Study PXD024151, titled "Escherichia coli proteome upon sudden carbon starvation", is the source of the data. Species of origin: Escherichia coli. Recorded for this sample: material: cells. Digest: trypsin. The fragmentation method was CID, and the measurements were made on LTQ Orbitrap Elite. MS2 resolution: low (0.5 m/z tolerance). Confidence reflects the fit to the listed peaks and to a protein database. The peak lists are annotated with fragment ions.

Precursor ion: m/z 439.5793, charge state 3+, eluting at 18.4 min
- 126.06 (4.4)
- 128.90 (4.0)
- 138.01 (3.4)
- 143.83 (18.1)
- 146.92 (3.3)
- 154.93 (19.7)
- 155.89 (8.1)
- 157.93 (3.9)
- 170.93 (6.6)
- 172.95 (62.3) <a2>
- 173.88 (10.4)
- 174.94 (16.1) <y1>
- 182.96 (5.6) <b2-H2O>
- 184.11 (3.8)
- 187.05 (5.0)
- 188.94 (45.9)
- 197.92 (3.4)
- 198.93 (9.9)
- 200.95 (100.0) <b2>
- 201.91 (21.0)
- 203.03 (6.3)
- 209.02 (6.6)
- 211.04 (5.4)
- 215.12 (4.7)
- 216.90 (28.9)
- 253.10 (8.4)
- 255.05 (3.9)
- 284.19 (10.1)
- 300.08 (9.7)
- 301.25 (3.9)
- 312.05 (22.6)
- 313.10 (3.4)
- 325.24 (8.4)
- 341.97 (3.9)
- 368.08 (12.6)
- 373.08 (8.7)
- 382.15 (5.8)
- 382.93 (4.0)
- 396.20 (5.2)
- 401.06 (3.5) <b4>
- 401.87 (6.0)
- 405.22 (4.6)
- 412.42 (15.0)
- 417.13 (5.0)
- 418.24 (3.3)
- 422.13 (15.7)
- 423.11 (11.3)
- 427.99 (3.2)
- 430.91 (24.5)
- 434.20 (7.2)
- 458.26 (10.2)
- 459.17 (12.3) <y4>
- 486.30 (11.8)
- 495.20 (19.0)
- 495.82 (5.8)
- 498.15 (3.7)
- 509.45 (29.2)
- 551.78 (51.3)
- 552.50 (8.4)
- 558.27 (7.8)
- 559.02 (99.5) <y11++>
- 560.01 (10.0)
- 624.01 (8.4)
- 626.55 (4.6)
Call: ISTVAEGVTNGIR
Confidence: 0.55
Other possibilities: n/a
Precursor neutral mass: 1315.716 Da